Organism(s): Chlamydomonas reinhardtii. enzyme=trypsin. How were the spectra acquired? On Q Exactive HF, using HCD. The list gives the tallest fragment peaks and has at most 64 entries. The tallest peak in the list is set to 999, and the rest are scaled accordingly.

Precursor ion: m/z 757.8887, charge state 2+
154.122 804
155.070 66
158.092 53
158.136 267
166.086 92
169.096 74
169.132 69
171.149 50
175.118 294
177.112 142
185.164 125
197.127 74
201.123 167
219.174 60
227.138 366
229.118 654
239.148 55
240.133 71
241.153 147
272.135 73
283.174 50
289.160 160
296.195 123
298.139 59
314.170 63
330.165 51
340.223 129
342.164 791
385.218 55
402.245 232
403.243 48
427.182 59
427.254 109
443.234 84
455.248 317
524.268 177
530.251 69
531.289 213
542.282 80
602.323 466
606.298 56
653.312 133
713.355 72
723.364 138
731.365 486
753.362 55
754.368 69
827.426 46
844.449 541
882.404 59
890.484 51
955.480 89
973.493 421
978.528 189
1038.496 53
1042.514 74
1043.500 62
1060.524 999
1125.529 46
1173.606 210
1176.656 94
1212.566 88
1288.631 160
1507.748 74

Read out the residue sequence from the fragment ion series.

The precursor m/z of 757.8887 at charge 2+ translates to a neutral mass of 1513.763 Da.

y ladder (C-terminus first), start = water + proton (19.018):
y1 175.118: +156.100 = R
y2 289.160: +114.042 = N
y3 402.245: +113.085 = L/I
y4 531.289: +129.044 = E
y5 602.323: +71.034 = A
y6 731.365: +129.042 = E
y7 844.449: +113.084 = L/I
y8 973.493: +129.044 = E
y9 1060.524: +87.031 = S
y10 1173.606: +113.082 = L/I
y11 1288.631: +115.025 = D
From the final y ion to the full peptide (MH+): 226.14 = a gap (residues unknown)

b series, read from the N-terminus, beginning at a proton (1.007):
b? 227.138: +226.131 = a gap (residues unknown)
b? 342.164: +115.026 = D
b? 455.248: +113.084 = L/I
b? 542.282: +87.034 = S

Combined: (226.131 Da)DLSELEAELNR. These steps give only the mass of each gap. Leu and Ile weigh the same, so both are written L.

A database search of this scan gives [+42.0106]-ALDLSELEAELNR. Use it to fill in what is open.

[+42.0106]-AL weighs 226.132, for the gap of 226.131.
The peptide's calculated mass is 1513.762 Da.

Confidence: secure, 99%
Peak labels:
  175.118 y_1
  289.160 y_2
  402.245 y_3
  531.289 y_4
  602.323 y_5
  731.365 y_6
  844.449 y_7
  973.493 y_8
  1060.524 y_9
  1173.606 y_10
  1288.631 y_11
  227.138 b_2
  342.164 b_3
  455.248 b_4
  542.282 b_5
  158.092 y_1-17
  272.135 y_2-17
  385.218 y_3-17
  713.355 y_6-18
  827.426 y_7-17
  955.480 y_8-18
  1042.514 y_9-18
  1043.500 y_9-17
  524.268 b_5-18
  653.312 b_6-18
  314.170 a_3
  427.254 a_4
  201.123 int(LS)
  229.118 int(LD)
  330.165 int(LSE)